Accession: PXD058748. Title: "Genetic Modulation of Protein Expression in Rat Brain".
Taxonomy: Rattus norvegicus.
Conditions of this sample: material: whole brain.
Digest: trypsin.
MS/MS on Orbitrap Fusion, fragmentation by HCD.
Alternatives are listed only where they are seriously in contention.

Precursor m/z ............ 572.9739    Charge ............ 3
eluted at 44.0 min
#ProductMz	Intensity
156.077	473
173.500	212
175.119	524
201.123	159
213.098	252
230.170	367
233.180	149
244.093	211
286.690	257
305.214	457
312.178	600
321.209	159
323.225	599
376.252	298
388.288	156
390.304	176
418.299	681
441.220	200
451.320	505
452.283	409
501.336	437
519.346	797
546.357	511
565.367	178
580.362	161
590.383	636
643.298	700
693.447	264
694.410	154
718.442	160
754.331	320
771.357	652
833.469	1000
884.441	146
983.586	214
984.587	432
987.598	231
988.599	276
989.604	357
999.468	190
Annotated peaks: 175.119: y1, 244.093: int. QD, 305.214: intact tag, 312.178: y2, 390.304: a1, 418.299: b1, 441.220: y3, 501.336: b2-H2O, 519.346: b2, 590.383: b3, 643.298: y5, 718.442: b4, 754.331: y6-NH3, 771.357: y6, 833.469: b5, 884.441: y7, 999.468: y8
Candidates:
1) [TMTpro]-LTAQDIQAMEHR: very strong
Modified residues: a TMTpro tag on the N-terminus
Formula: C66[13C]7H122N20[15N]2O23S
Precursor error: +2.9 ppm
Explained intensity: 54%
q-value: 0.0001
From protein: Peroxisome assembly protein 12 (Pex12, O88177)
Organism: Rattus norvegicus
Neutral mass: 1715.900 Da